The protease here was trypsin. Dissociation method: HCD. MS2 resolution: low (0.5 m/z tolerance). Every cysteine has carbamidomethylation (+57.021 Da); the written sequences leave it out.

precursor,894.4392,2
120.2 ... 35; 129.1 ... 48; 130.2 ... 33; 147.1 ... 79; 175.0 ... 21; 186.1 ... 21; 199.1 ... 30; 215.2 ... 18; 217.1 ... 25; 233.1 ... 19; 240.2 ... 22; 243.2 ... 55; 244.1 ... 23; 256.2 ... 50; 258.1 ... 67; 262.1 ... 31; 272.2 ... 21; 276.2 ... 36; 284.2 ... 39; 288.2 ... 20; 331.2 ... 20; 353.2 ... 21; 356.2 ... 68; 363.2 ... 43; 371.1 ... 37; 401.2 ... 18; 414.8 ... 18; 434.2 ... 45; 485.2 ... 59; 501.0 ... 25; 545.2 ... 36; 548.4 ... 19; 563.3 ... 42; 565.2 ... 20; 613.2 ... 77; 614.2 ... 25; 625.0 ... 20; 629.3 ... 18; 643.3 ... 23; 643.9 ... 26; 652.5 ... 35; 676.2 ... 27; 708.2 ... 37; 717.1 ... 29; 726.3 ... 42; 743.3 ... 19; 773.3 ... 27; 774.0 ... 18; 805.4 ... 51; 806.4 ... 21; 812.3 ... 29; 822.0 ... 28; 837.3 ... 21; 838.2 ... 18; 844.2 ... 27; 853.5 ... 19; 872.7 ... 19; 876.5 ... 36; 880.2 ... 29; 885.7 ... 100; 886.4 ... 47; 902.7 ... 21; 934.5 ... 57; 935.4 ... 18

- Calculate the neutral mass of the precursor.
  Using (m/z − 1.00728) × 2, the mass is 1786.864 Da.

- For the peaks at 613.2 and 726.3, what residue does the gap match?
  With a residue mass of 113.1, leucine or isoleucine (L/I) matches the gap of 113.1.

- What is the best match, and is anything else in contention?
  1. [Gln->pyro-Glu]-QMLEQLKEEIEASEK | secure

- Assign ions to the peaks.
  129.1 -> y1-H2O+, 147.1 -> y1+, 215.2 -> a2+, 243.2 -> b2+, 276.2 -> y2+, 356.2 -> b3+, 363.2 -> y3+, 434.2 -> y4+, 485.2 -> b4+, 563.3 -> y5+, 613.2 -> b5+, 614.2 -> b5+ 13C, 652.5 -> y11++, 717.1 -> y12++, 726.3 -> b6+, 805.4 -> y7+, 806.4 -> y7+ 13C, 885.7 -> prec-H2O++, 934.5 -> y8+, 935.4 -> y8+ 13C

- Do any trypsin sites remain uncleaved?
  Number missed: 1, directly after K7.